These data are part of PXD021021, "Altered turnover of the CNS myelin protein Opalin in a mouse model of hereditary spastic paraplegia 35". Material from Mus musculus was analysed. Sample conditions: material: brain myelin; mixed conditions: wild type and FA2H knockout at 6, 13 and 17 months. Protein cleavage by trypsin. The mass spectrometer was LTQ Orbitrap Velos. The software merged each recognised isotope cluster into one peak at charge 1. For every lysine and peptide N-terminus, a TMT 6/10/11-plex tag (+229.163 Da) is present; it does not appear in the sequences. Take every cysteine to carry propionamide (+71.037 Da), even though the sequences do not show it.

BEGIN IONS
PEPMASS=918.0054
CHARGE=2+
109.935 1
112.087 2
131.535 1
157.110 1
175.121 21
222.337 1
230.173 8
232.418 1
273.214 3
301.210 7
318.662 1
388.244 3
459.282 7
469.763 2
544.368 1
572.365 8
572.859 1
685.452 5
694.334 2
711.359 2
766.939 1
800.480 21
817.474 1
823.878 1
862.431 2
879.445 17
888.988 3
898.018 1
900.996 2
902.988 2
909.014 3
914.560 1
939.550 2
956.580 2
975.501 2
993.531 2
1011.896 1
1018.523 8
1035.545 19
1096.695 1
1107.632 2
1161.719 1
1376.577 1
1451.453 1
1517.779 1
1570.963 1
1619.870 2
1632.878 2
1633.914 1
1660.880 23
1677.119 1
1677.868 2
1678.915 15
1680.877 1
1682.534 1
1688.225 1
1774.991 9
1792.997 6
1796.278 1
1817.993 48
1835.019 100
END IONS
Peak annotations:
y1 175.121
y5 711.359
y7 879.445
y8 1035.545
b1 301.210
b2 388.244
b3 459.282
b4 572.365
b5 685.452
b6 800.480
b7 956.580
y1-H2O 157.110
y5-NH3 694.334
y8-NH3 1018.523
y13-NH3 1517.779
b7-NH3 939.550
a1 273.214
a4 544.368
prec-H2O^2 909.014
prec 1835.019
R-NH3 immonium 112.087
whole tag 230.173
Call: ASALIDRPAPYFER
Reliability: 99%
Modifications: only the fixed ones
Formula: C81[13C]4H132N21[15N]O23
Monoisotopic mass: 1833.9940 Da
Mass error: +1.2 ppm
Share of listed intensity explained: 62%
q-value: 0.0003
Residues the ladder does not order: P8-A9, P10-E13